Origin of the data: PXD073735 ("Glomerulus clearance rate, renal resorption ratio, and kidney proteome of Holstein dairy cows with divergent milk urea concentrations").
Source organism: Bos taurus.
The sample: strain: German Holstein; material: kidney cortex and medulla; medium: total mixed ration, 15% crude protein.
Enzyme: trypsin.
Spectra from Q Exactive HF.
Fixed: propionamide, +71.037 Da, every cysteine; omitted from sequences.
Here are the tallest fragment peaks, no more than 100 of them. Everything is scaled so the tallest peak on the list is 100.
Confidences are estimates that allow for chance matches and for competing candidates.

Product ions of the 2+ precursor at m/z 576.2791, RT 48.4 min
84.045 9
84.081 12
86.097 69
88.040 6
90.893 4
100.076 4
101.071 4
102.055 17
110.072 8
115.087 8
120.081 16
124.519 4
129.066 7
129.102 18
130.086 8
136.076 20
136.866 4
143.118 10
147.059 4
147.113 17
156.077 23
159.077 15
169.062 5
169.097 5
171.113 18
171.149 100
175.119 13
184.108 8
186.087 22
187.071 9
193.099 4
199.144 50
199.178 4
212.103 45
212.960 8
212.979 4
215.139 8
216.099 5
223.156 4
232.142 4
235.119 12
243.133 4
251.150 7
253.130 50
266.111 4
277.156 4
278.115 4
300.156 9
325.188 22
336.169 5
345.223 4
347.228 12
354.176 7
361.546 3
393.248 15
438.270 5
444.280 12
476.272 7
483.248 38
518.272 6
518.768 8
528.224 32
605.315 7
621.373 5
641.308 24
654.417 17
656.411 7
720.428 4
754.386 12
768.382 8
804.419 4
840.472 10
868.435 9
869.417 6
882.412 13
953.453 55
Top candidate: DAPNLICTPH (confidence 99%)
Molecular formula: C49H78N14O16S; Error: -0.4 ppm; Bonds covered: 9 of 9; Measured neutral mass: 1150.544 Da; Peptide ends: one end was not made by the enzyme; Stretches of unproven order: none
Explained peaks:
  86.097 immonium L/I
  88.040 a1
  110.072 immonium H
  156.077 y1
  159.077 a2
  169.062 b2-H2O
  187.071 b2
  235.119 y2-H2O
  253.130 y2
  266.111 b3-H2O
  325.188 PNL internal
  336.169 y3-H2O
  354.176 y3
  438.270 PNLI internal
  483.248 y8²⁺
  518.768 y9²⁺
  528.224 y4
  641.308 y5
  754.386 y6
  868.435 y7